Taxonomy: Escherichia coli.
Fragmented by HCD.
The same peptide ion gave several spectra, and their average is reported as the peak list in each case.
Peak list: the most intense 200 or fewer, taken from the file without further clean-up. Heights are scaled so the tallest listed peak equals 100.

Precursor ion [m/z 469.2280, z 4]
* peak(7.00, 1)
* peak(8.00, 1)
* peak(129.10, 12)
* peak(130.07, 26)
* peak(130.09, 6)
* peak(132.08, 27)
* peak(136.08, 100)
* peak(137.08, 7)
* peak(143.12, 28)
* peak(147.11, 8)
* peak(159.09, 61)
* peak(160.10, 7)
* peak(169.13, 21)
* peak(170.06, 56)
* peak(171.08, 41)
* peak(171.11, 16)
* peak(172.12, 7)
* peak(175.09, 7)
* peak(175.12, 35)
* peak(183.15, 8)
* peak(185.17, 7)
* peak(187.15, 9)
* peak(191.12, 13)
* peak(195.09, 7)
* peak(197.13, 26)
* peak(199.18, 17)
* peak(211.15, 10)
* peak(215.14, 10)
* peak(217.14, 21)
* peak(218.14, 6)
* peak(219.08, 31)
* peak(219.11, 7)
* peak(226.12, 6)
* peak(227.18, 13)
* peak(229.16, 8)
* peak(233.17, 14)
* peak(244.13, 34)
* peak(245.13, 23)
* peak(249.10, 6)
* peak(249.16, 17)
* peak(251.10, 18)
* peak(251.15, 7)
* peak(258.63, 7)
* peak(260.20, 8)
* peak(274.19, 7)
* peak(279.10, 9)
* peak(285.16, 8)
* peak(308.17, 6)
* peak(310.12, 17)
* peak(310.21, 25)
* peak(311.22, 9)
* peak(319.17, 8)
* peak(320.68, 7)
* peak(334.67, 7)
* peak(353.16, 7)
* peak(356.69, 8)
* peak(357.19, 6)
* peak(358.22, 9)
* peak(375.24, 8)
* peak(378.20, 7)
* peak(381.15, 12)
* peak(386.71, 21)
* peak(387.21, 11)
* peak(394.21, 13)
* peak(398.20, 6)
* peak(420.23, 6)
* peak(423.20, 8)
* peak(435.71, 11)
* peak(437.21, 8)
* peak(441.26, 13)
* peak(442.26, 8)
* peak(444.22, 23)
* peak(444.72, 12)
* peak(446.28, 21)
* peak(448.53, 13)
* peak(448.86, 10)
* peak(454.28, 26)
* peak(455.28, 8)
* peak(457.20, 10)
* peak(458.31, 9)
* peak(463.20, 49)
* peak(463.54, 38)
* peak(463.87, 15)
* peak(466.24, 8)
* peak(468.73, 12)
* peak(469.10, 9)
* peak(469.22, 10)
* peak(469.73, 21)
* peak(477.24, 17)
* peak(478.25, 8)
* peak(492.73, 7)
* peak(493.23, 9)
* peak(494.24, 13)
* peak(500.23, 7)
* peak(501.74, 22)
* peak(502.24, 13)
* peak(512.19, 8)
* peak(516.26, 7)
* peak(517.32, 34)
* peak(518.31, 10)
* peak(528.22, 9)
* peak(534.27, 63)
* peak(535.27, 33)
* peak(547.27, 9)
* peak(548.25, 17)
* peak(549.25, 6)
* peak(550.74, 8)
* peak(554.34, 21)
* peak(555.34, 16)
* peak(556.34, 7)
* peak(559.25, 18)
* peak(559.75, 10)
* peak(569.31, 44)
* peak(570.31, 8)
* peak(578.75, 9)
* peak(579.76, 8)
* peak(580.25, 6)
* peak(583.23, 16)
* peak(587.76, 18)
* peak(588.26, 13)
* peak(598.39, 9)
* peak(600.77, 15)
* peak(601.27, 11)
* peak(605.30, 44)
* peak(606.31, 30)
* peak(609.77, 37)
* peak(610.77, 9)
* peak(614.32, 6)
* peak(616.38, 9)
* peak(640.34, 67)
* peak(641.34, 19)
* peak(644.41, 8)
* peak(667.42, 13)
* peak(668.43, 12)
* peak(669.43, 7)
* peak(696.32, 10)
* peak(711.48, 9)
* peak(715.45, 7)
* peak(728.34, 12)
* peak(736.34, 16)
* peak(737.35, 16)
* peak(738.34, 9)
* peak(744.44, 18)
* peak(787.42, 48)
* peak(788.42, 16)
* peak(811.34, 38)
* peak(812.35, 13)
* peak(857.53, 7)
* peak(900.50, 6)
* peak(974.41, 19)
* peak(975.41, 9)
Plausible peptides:
  DMQHALDYLFADGHLK - 99%
Modifications: none | Formula: C84H124N22O25S | Monoisotopic mass: 1872.8829 Da | Order taken from the database: D1-H4, G13-H14
Marked peaks:
y1-18: 129.10
y1-17: 130.09
immonium Y: 136.08
immonium Y isotope: 137.08
y1: 147.11
a2: 219.08
y2: 260.20
y5^2: 285.16
int. GHL: 308.17
int. DGH: 310.12
y6^2: 320.68
int. ADGH: 381.15
y7^2: 394.21
int. DGHL: 423.20
int. HALD: 437.21
y4: 454.28
y4 isotope: 455.28
b4: 512.19
y5: 569.31
y5 isotope: 570.31
b5: 583.23
y6: 640.34
y6 isotope: 641.34
b6: 696.32
y7: 787.42
y7 isotope: 788.42
b7: 811.34
b7 isotope: 812.35
y8: 900.50
b8: 974.41
b8 isotope: 975.41